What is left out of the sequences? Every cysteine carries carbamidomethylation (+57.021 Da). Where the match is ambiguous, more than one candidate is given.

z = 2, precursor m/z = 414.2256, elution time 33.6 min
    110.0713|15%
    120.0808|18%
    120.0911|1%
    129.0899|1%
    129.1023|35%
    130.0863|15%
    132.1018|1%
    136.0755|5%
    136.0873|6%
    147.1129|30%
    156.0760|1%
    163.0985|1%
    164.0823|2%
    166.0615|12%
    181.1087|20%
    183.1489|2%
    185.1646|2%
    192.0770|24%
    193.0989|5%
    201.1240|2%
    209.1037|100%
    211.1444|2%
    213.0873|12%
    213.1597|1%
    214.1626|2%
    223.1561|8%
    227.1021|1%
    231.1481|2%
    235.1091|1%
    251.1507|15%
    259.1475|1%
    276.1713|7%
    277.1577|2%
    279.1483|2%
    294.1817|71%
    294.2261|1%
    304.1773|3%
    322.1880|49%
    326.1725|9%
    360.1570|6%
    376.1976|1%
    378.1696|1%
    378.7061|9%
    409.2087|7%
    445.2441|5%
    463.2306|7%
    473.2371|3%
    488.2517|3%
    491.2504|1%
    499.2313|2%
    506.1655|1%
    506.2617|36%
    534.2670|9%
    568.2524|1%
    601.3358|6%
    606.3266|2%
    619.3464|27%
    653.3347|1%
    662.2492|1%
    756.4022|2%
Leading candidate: AHLPDFK
Reliability: 99%
PTMs: none; Chemical formula: C39H58N10O10; Calculated monoisotopic mass: 826.4337 Da; Share of listed intensity explained: 85%; Protein: Glycine N-methyltransferase (gnmt, Q6P607); Position in protein: 143-149; Taxon: Danio rerio; Observed mass: 826.437 Da; Cleavage: one end was not made by the enzyme; Residues whose order the peaks leave open: none
Labelled peaks: y1 at 147.1129; y2 at 294.1817; y3 at 409.2087; y4 at 506.2617; y5 at 619.3464; y6 at 756.4022; y6^2 at 378.7061; b2 at 209.1037; b3 at 322.1880; b5 at 534.2670; y1-18 at 129.1023; y1-17 at 130.0863; y2-18 at 276.1713; y2-17 at 277.1577; y4-18 at 488.2517; y5-18 at 601.3358; b3-18 at 304.1773; a2 at 181.1087; int(LP-28) at 183.1489; int(LP) at 211.1444; int(PD) at 213.0873; int(HL-28) at 223.1561; int(HL) at 251.1507; int(LPD) at 326.1725; int(PDF) at 360.1570; int(HLPD) at 463.2306; int(LPDF) at 473.2371; imm H at 110.0713; imm F at 120.0808

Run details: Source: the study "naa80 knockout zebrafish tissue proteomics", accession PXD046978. Biological source: Danio rerio. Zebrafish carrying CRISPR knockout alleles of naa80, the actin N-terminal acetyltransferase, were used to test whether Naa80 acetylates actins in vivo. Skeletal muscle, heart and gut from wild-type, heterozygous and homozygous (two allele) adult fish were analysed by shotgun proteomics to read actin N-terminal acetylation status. Sample conditions: material: gut; genotype: wild type. The sample was digested using trypsin. Fragmentation was carried out by HCD, with Orbitrap Exploris 480 as the instrument.